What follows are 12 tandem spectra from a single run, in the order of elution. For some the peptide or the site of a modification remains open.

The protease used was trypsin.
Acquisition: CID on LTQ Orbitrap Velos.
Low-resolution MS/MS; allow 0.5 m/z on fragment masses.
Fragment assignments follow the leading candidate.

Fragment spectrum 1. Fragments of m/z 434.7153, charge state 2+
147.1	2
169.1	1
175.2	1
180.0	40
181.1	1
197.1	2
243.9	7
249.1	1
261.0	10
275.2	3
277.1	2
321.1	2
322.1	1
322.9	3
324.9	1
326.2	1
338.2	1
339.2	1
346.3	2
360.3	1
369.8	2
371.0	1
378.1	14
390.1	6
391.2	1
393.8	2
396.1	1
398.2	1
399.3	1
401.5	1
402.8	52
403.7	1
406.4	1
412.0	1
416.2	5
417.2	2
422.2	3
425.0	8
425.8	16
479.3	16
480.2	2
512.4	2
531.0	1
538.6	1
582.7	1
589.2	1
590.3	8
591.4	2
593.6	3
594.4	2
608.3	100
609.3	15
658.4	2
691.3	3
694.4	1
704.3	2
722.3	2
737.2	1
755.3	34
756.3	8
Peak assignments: 261.0 = b2+ | 275.2 = y3+ | 378.1 = y7++ | 390.1 = b3+ | 391.2 = b3+ M+1 | 422.2 = y4+ | 425.8 = prec-H2O++ | 479.3 = y5+ | 480.2 = y5+ M+1 | 590.3 = y6-H2O+ | 591.4 = y6-H2O+ M+1 | 608.3 = y6+ | 609.3 = y6+ M+1 | 722.3 = b7+ | 755.3 = y7+ | 756.3 = y7+ M+1
Sequence: IM[Oxidation]EGFGAK
Match confidence: 95%
Modifications: oxidation on M2
Molecular formula: C38H61N9O12S
Explained intensity: 58%
Bonds covered: 6 of 7
Order not fixed by the main ion series: G6-A7

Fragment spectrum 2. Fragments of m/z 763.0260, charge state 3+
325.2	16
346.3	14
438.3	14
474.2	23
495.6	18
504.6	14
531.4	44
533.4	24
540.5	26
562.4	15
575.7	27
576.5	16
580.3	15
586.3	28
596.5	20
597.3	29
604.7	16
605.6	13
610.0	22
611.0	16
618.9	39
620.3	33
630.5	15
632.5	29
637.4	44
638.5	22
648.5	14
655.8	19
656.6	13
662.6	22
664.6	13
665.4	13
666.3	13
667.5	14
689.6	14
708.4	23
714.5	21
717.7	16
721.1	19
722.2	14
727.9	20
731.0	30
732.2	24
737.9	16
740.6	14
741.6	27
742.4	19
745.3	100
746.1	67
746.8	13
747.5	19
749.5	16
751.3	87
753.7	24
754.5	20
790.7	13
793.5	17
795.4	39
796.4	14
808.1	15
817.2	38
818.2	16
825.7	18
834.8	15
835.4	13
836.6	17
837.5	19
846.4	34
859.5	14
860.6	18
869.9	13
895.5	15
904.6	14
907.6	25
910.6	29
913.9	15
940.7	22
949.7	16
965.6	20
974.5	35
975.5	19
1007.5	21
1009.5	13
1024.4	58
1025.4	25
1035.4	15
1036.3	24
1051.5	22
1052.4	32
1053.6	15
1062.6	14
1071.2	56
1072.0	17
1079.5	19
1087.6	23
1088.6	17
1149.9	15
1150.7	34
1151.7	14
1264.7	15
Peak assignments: 346.3 = y3+ | 474.2 = y4+ | 531.4 = b10-H2O++ | 540.5 = b10++ | 580.3 = b5-NH3+ | 597.3 = b5+ | 632.5 = b12++ | 637.4 = y5+ | 638.5 = y5+ M+1 | 689.6 = b13++ | 708.4 = y6+ | 790.7 = b15++ | 793.5 = b7+ | 795.4 = y7+ | 796.4 = y7+ M+1 | 817.2 = b16-H2O++ | 846.4 = y16++ | 907.6 = b8+ or b17++ | 910.6 = y8+ | 1024.4 = y9+ | 1025.4 = y9+ M+1 | 1071.2 = b20++ | 1079.5 = b10+ | 1150.7 = b11+ | 1151.7 = b11+ M+1
Sequence: QTGYM[Oxidation]PVNTAALNDSAYQQAK
Match confidence: 99%
Modifications: oxidation on M5
Molecular formula: C97H151N27O35S
Explained intensity: 30%
Bonds covered: 12 of 20
Order not fixed by the main ion series: Q1-M5, P6-V7, N8-A10, Q19-A20

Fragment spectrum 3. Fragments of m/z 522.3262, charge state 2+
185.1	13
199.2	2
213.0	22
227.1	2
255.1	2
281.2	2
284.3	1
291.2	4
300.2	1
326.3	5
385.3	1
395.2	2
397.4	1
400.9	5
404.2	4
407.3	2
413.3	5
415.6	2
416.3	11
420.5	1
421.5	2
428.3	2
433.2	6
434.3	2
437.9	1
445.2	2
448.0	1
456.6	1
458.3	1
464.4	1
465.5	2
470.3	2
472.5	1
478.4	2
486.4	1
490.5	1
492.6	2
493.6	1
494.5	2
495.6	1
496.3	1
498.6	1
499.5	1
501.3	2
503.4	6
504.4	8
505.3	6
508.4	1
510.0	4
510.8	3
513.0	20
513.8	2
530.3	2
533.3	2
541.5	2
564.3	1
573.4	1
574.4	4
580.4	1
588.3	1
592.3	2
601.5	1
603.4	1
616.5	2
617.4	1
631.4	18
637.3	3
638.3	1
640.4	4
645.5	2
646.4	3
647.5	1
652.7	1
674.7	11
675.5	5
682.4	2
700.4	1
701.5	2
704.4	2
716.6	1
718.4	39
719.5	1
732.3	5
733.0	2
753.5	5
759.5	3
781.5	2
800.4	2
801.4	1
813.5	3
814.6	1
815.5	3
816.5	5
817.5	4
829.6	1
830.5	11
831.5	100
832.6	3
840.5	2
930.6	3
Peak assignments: none
Sequence: unassigned

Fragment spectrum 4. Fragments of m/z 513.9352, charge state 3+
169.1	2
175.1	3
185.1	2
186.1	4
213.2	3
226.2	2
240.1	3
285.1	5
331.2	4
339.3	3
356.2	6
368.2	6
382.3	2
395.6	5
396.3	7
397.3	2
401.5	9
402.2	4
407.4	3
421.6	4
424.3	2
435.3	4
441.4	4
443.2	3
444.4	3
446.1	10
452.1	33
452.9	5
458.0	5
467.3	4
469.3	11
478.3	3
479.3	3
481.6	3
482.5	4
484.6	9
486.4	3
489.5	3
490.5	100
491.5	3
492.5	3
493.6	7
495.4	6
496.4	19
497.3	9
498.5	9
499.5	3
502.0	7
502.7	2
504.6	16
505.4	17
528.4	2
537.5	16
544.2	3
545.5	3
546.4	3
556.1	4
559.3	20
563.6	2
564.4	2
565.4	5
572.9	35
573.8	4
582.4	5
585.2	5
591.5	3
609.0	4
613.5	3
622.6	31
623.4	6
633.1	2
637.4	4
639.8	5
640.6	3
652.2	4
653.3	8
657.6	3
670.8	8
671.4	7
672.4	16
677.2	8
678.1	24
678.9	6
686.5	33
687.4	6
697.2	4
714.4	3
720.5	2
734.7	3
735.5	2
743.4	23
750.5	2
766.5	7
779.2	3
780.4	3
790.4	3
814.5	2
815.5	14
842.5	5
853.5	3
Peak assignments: 169.1 = b2+ | 175.1 = y1+ | 396.3 = b4+ | 397.3 = b4+ M+1 | 452.1 = y7++ | 467.3 = b5+ | 490.5 = y13+++ | 537.5 = y9++ | 572.9 = y10++ | 622.6 = y11++ | 637.4 = b7+ | 653.3 = y5+ | 686.5 = y12++ | 750.5 = b8+ | 790.4 = y6+
Sequence: APQVAGIIHSDFER
Match confidence: 95%
Modifications: none
Molecular formula: C68H106N20O21
Explained intensity: 37%
Bonds covered: 9 of 13
Order not fixed by the main ion series: G6-I7, S10-E13

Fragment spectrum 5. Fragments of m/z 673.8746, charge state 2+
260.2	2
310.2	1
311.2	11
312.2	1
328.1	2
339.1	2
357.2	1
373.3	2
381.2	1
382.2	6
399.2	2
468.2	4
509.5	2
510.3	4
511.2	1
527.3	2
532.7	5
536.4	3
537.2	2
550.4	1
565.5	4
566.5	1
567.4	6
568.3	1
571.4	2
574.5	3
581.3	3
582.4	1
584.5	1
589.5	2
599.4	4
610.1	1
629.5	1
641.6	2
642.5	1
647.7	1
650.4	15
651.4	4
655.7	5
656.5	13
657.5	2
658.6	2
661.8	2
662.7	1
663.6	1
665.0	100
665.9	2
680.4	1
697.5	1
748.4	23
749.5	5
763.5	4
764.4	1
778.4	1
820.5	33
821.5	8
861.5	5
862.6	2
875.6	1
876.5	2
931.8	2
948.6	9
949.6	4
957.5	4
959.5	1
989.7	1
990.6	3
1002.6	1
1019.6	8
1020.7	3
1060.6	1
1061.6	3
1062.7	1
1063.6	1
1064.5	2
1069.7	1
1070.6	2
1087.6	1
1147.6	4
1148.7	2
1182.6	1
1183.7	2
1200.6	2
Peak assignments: 311.2 = b3-NH3+ | 382.2 = b4-NH3+ | 510.3 = b5-NH3+ | 511.2 = b5-NH3+ M+1 | 536.4 = y4+ | 567.4 = b6-NH3+ | 568.3 = b6-NH3+ M+1 | 574.5 = y10++ | 650.4 = y5+ | 651.4 = y5+ M+1 | 665.0 = prec-H2O++ | 763.5 = y6+ | 764.4 = y6+ M+1 | 820.5 = y7+ | 821.5 = y7+ M+1 | 948.6 = y8+ | 949.6 = y8+ M+1 | 957.5 = b9-NH3+ | 1019.6 = y9+ | 1020.7 = y9+ M+1 | 1147.6 = y10+ | 1148.7 = y10+ M+1
Sequence: QAQAQGINYLLK
Match confidence: 99%
Modifications: none
Molecular formula: C60H99N17O18
Explained intensity: 61%
Bonds covered: 7 of 11
Order not fixed by the main ion series: Q1-A2, Y9-K12

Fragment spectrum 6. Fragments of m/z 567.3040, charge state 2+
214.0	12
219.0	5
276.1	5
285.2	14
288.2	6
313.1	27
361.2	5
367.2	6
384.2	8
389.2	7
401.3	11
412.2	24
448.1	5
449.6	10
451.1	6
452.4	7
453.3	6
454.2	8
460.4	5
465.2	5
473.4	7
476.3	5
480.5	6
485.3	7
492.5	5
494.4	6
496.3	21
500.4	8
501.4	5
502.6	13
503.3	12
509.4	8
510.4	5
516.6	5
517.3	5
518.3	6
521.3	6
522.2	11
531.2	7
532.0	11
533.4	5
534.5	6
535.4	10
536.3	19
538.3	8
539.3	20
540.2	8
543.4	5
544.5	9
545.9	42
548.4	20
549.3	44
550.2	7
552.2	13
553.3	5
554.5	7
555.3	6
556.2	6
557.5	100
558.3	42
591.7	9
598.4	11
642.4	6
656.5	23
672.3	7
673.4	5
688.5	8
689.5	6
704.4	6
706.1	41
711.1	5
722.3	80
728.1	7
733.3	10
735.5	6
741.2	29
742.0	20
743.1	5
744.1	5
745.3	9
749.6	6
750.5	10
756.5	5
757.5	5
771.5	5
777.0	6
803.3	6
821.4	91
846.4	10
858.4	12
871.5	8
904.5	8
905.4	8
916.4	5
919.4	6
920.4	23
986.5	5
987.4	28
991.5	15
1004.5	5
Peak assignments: 214.0 = b3+ | 276.1 = y2+ | 285.2 = a4+ | 313.1 = b4+ | 384.2 = a5+ | 389.2 = y3+ | 412.2 = b5+ | 496.3 = y8++ | 532.0 = y9++ | 536.3 = y4+ | 598.4 = b6+ | 704.4 = y5-H2O+ | 722.3 = y5+ | 745.3 = b7+ | 803.3 = y6-H2O+ | 821.4 = y6+ | 858.4 = b8+ | 920.4 = y7+ | 987.4 = b9+ | 991.5 = y8+
Sequence: AAAVVWM[Oxidation]LEK
Match confidence: 99%
Modifications: oxidation on M7
Molecular formula: C52H84N12O14S
Explained intensity: 33%
Bonds covered: 9 of 9
Order not fixed by the main ion series: none

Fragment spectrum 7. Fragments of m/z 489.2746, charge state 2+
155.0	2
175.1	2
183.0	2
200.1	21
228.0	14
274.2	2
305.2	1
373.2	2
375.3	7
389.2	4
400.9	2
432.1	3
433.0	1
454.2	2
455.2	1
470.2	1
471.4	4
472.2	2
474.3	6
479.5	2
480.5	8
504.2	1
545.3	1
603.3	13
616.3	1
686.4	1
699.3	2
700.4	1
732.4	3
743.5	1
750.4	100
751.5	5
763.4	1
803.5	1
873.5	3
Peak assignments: 175.1 = y1+ | 200.1 = a2+ | 228.0 = b2+ | 274.2 = y2+ | 373.2 = y3+ | 375.3 = b3+ | 474.3 = y4+ | 480.5 = prec-H2O++ | 504.2 = b4+ | 603.3 = y5+ | 732.4 = y6-H2O+ | 750.4 = y6+ | 751.5 = y6+ M+1 | 803.5 = b7+
Sequence: NIFETVVR
Match confidence: 98%
Modifications: none
Molecular formula: C44H72N12O13
Explained intensity: 83%
Bonds covered: 6 of 7
Order not fixed by the main ion series: N1-I2

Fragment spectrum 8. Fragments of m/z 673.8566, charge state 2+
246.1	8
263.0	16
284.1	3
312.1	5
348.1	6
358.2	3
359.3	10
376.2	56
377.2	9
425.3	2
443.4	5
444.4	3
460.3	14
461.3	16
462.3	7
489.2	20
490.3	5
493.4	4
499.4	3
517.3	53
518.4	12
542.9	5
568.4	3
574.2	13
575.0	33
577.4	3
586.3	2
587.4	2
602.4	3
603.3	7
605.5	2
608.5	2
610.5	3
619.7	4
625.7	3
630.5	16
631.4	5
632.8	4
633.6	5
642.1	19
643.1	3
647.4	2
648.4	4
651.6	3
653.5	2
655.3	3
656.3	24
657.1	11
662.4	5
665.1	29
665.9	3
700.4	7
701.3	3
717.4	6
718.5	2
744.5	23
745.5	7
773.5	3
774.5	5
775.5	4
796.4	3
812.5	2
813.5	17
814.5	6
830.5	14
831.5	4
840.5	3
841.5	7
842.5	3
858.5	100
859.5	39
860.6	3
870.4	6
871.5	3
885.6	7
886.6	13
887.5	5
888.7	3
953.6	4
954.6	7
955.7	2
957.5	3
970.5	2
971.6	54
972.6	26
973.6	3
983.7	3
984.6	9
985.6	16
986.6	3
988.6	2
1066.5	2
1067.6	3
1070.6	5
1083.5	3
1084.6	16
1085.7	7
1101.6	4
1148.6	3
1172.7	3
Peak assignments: none
Sequence: no confident match

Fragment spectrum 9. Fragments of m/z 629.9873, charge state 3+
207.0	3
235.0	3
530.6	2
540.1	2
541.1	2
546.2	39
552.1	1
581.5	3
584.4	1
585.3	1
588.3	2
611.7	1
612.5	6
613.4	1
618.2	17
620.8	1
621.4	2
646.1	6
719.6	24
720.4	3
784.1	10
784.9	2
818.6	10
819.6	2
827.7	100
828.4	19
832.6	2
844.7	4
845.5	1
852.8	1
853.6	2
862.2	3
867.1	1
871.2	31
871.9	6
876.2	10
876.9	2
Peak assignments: 207.0 = a2+ | 235.0 = b2+ | 546.2 = y13-H2O+++ | 581.5 = y9++ | 646.1 = y10++ | 719.6 = y11++ | 784.1 = y12++ | 818.6 = y13-H2O++ | 827.7 = y13++ | 871.2 = y14++
Sequence: FSSEFELQQLEQFKK
Match confidence: 90%
Modifications: none
Molecular formula: C87H130N20O27
Explained intensity: 70%
Bonds covered: 6 of 14
Order not fixed by the main ion series: L7-K15

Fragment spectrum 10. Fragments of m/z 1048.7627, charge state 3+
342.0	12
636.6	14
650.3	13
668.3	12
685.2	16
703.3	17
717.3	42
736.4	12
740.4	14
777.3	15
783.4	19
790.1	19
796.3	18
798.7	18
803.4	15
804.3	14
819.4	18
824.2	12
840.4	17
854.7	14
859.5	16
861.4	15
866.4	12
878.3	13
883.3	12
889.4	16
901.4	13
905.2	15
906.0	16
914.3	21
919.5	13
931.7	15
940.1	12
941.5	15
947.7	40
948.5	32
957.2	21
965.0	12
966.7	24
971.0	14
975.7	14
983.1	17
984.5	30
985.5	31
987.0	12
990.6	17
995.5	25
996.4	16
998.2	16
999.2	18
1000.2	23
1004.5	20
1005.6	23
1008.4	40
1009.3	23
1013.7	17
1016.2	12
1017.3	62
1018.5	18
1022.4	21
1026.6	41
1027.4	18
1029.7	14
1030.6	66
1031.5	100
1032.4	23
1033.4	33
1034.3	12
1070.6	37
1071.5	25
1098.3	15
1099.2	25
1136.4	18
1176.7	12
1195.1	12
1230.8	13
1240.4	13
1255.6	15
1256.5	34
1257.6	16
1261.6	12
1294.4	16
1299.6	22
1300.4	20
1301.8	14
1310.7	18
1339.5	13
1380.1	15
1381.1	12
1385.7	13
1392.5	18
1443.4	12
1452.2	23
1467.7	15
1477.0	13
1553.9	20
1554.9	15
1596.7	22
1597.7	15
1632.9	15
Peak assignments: none
Sequence: no peptide assigned

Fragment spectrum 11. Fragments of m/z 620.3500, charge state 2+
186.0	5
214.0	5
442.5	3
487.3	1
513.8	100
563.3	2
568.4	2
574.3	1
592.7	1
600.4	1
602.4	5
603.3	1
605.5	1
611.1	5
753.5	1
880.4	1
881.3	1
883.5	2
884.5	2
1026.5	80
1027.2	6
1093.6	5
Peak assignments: 186.0 = a2+ | 214.0 = b2+ | 487.3 = y4+ | 513.8 = y9++ | 1026.5 = y9+ | 1093.6 = b10+
Sequence: NVPDDVLQLVK
Match confidence: 95%
Modifications: none
Molecular formula: C55H94N14O18
Explained intensity: 85%
Bonds covered: 3 of 10
Order not fixed by the main ion series: N1-V2, P3-L7, Q8-V10

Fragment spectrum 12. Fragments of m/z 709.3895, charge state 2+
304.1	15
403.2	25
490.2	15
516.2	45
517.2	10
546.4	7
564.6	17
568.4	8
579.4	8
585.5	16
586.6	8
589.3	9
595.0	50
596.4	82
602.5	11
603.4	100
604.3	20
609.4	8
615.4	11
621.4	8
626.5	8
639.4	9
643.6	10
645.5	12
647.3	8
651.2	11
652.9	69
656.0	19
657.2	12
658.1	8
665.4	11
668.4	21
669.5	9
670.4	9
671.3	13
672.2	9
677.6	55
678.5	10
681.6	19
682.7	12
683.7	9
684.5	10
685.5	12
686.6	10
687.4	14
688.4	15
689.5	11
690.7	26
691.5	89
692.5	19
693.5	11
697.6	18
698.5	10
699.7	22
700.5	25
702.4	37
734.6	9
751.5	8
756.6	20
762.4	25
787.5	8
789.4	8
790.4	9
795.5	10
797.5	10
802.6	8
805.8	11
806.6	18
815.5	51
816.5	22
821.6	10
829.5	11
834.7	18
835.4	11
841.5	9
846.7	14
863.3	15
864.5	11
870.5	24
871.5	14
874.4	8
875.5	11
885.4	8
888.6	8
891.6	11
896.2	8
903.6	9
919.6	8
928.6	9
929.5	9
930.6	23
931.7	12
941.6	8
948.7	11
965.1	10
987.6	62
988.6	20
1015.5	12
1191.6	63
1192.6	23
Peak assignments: none
Sequence: unknown